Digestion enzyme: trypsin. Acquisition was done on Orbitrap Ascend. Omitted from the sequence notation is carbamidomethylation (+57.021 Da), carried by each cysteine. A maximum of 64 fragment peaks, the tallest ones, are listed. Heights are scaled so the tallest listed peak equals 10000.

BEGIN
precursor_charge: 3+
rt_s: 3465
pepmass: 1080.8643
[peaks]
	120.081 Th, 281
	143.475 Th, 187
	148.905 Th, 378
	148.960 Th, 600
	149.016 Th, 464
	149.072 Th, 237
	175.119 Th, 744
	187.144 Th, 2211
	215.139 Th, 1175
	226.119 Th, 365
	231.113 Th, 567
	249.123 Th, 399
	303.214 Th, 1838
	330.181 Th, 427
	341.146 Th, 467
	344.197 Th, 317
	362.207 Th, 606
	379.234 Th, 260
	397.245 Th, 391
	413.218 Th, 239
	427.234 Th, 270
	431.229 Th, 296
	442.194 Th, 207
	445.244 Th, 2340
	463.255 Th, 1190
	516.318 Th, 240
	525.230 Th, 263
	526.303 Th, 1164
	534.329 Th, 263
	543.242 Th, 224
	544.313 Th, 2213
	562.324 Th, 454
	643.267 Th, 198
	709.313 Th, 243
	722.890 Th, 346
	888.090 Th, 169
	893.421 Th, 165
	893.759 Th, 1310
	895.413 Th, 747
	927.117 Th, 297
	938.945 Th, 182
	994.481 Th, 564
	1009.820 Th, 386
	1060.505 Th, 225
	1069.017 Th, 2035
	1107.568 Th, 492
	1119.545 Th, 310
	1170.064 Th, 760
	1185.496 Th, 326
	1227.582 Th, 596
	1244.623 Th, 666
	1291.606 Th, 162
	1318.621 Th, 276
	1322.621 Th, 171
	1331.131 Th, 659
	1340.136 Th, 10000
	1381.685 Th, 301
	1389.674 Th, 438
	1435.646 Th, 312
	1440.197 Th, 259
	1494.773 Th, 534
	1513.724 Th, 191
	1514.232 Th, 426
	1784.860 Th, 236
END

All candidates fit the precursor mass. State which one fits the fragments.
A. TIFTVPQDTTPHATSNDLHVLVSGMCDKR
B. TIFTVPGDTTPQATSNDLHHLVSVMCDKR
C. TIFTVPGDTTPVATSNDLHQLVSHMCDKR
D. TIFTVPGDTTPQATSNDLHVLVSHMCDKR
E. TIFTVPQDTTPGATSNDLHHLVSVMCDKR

Which one? E, TIFTVPQDTTPGATSNDLHHLVSVMCDKR.

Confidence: 0.99
Peak annotations: y24²⁺ (1340.136); b4-H2O (445.244); b5-H2O (544.313); a2 (187.144); y19²⁺ (1069.017); y2 (303.214); b4 (463.255); b2 (215.139); y21²⁺ (1170.064); y7 (895.413); y1 (175.119); y10 (1244.623); y24-H2O²⁺ (1331.131); b3 (362.207); y22²⁺ (1227.582); internal-FT-H2O (231.113); y8 (994.481); y12 (1494.773); y9 (1107.568); internal-PQD (341.146); b5 (562.324); y25²⁺ (1389.674); y27²⁺ M+1 (1514.232); internal-FT (249.123); internal-PQ (226.119); b3-H2O (344.197); y20²⁺ (1119.545); y11 (1381.685); F immonium (120.081); a5 (534.329); y26²⁺ (1440.197); y5 (709.313); y19-NH3²⁺ (1060.505); internal-PQDTT (543.242); internal-PQDT (442.194); y27²⁺ (1513.724); y23²⁺ (1291.606)